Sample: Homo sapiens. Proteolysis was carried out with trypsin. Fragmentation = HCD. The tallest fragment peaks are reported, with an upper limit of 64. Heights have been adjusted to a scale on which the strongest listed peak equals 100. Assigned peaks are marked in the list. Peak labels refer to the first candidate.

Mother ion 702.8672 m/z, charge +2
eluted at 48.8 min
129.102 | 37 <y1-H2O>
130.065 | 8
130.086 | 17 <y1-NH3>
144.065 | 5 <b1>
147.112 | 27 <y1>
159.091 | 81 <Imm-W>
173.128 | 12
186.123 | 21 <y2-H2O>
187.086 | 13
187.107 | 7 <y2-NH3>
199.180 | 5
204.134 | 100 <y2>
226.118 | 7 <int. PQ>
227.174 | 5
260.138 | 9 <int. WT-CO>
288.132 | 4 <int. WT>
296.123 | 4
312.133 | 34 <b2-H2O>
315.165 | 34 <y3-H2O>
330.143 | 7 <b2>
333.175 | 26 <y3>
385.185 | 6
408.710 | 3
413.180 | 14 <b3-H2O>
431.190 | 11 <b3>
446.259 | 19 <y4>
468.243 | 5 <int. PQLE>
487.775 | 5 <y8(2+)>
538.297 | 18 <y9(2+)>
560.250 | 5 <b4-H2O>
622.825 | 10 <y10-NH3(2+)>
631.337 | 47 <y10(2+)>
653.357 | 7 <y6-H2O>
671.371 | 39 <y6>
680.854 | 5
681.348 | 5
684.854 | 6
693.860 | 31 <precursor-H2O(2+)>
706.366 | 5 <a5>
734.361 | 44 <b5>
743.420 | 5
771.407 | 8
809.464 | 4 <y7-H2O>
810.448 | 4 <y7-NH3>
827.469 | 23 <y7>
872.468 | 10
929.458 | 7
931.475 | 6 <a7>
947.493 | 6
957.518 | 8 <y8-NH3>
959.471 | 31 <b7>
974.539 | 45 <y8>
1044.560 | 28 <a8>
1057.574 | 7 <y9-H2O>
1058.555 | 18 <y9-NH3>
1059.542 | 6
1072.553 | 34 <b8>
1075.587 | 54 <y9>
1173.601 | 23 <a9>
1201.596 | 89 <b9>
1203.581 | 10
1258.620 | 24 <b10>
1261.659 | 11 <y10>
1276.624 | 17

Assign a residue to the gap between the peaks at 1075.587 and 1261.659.
For a gap of 186.072, the match is tryptophan (W), with residue mass 186.079.

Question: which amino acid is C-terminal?
K = lysine.

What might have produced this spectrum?
[+42.0106]-TWTFRPQLEGK
How sure: 99%

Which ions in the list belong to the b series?
b1, b2, b3, b5, b7, b8, b9 and b10.

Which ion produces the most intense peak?
For m/z 204.134, the assignment is y2: the last 2 residues (GK), charge 1+.

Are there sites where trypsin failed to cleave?
No.